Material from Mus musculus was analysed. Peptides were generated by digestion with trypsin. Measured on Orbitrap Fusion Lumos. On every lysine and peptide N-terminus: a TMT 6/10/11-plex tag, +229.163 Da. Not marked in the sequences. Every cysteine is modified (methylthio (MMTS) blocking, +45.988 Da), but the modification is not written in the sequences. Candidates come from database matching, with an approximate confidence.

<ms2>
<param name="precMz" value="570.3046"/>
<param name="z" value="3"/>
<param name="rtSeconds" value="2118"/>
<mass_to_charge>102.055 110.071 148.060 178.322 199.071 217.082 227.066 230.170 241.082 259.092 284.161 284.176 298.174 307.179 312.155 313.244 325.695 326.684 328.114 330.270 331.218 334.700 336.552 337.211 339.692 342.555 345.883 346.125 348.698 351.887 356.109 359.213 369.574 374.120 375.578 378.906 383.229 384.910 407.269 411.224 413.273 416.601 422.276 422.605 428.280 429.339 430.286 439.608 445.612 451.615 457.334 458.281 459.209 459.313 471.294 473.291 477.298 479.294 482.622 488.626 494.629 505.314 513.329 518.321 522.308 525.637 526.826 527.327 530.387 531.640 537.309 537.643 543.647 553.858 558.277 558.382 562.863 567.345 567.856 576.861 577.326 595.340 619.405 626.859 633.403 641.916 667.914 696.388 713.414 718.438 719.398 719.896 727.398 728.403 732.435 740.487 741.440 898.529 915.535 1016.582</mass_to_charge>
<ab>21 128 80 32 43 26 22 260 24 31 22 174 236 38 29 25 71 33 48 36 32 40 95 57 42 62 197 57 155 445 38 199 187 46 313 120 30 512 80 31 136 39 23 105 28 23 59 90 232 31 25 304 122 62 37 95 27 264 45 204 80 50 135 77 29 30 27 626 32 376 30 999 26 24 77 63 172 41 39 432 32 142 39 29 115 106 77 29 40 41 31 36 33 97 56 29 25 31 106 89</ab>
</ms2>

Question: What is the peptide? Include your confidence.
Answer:
1. EVHTKVIS(ph)EE, 99%

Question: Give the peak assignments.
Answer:
102.06,Imm-E
110.07,Imm-H
148.06,y1
230.17,whole tag
259.09,y2-18
298.17,b3^2
331.22,a1
339.69,b4-18^2
346.13,y3-98
348.70,b4^2
359.21,b1
429.34,internal KV-28
430.29,a2
457.33,internal KV
458.28,b2
459.21,y4-98
459.31,internal TK
518.32,b5-18^2
527.33,b5^2
537.64,precursor-98^3
558.28,y5-98
558.38,internal TKV
567.35,a3
567.86,b6-18^2
576.86,b6^2
577.33,b3-18
595.34,b3
626.86,y9-98^2
633.40,b7^2
667.91,b8-98^2
696.39,b4
732.44,b9-98^2
915.54,y6-98
1016.58,y7-98

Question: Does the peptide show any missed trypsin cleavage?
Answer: 1, C-terminal to K5.

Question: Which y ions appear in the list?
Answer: y1.